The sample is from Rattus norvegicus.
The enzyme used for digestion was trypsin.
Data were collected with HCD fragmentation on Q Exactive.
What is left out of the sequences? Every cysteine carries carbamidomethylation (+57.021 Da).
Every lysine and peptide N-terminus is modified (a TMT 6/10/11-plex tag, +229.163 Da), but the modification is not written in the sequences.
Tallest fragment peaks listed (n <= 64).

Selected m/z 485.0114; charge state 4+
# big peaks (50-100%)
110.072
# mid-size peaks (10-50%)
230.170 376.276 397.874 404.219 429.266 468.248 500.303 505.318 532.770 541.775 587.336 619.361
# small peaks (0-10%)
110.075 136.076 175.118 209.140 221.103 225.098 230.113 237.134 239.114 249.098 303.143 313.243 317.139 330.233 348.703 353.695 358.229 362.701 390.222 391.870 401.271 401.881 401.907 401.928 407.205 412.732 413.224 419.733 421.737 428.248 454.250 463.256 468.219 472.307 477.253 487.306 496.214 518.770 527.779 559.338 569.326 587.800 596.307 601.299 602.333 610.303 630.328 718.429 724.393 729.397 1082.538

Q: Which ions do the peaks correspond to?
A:
immonium H: 110.072
int. HV-CO: 209.140
int. HT-H2O: 221.103
int. SH: 225.098
int. TQ: 230.113
tag ion: 230.170
int. HV: 237.134
int. HT: 239.114
a(2): 330.233
b(6)-H2O++: 353.695
b(2): 358.229
b(6)++: 362.701
y(1): 376.276
a(3): 401.271
b(7)-H2O++: 404.219
b(10)+++: 407.205
b(7)++: 413.224
y(5)-NH3++: 419.733
y(5)++: 428.248
b(3): 429.266
b(8)-H2O++: 468.248
a(4): 472.307
b(8)++: 477.253
y(2)-H2O: 487.306
int. HTQE: 496.214
b(4): 500.303
y(2): 505.318
b(9)-H2O++: 532.770
b(9)++: 541.775
a(5): 559.338
b(5)-H2O: 569.326
b(5): 587.336
b(10)-H2O++: 601.299
y(3)-NH3: 602.333
b(10)++: 610.303
y(3): 619.361
y(4): 718.429
b(6): 724.393
b(9): 1082.538

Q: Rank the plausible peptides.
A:
1. GAAASHTQEHVNEK	very strong, 99%

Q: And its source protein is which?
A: Calpastatin (Cast, P27321), residues 17 to 30.